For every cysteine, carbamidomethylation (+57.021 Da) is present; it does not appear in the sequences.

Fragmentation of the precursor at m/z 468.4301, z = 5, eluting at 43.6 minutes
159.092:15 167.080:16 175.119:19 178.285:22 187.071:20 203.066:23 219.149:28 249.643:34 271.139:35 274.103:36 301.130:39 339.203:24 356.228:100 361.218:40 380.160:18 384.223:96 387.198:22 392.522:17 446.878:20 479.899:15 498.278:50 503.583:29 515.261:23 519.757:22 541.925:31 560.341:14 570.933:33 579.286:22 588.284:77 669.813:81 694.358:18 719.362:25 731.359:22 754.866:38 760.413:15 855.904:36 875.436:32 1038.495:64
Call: SGK[GG]QLSDAVYHYDYVHSVR 99%
PTMs: a diglycine remnant of ubiquitin on K3
Molecular formula: C103H152N30O33
Error: +0.1 ppm
Backbone bonds with an ion: 14 of 18
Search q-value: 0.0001
Protein: Nebulin (Neb, A0A571BF58)
Position in protein: 5629-5647
Precursor neutral mass: 2337.114 Da
Stretches of unproven order: S1-K3, Y14-V15, S17-V18
What each peak is: y1 at 175.12; int(DA) at 187.07; int(SD) at 203.07; y4 2+ at 249.64; int(SDA) at 274.10; int(YH) at 301.13; y3 at 361.22; b3 at 387.20; y9 3+ at 392.52; y10 3+ at 446.88; y11 3+ at 479.90; y4 at 498.28; y12 3+ at 503.58; b4 at 515.26; y8 2+ at 519.76; y13 3+ at 541.93; y14 3+ at 570.93; y9-H2O 2+ at 579.29; y9 2+ at 588.28; y10 2+ at 669.81; y11 2+ at 719.36; y12 2+ at 754.87; y6 at 760.41; y14 2+ at 855.90; y7 at 875.44; y8 at 1038.50

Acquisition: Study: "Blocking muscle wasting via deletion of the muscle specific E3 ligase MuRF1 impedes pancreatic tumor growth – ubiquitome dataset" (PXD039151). Sampled organism(s): Mus musculus. Recorded for this sample: material: tibialis anterior muscle (pooled); extract: diGly (K-ε-GG) ubiquitin remnant peptide enrichment. The peptides come from proteins digested with trypsin. Which instrument and fragmentation? Orbitrap Fusion Lumos and HCD.